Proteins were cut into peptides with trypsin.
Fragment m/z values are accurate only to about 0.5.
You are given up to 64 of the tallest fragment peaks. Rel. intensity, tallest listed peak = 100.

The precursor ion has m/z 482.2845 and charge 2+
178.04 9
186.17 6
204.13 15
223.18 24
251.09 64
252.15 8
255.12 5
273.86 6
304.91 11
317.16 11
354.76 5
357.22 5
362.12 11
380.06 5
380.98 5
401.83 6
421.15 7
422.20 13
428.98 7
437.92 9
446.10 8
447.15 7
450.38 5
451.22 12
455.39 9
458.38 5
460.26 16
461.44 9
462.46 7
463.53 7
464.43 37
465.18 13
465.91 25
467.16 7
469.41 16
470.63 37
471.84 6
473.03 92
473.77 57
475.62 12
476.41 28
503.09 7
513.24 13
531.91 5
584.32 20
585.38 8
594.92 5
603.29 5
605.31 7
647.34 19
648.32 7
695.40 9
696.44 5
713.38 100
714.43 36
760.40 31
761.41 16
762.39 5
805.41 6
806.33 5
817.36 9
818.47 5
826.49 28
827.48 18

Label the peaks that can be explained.
m/z 204.13: y2 +GK
m/z 317.16: y3 +I
m/z 513.24: y5 +PV
m/z 584.32: y6 +A
m/z 713.38: y7 +E
m/z 357.22: y7²⁺
m/z 826.49: y8 +L
m/z 251.09: b2 +HL
m/z 380.06: b3 +E
m/z 451.22: b4 +A
m/z 647.34: b6 +PV
m/z 760.40: b7 +I
m/z 817.36: b8 +G
m/z 186.17: y2-H2O
m/z 695.40: y7-H2O
m/z 362.12: b3-H2O
m/z 223.18: a2
m/z 473.03: p-H2O²⁺
m/z 585.38: y6 isotope
m/z 648.32: b6 isotope
m/z 714.43: y7 isotope
m/z 761.41: b7 isotope
m/z 818.47: b8 isotope
m/z 827.48: y8 isotope

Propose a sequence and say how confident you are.
HLEAPVIGK
Certainty: 99%

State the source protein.
UDP-3-O-acyl-N-acetylglucosamine deacetylase (CHLRE_16g653350v5, A0A2K3CSZ9), residues 392 to 400.

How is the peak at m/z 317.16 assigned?
m/z 317.16: y3, the last 3 residues (IGK), charge 1+.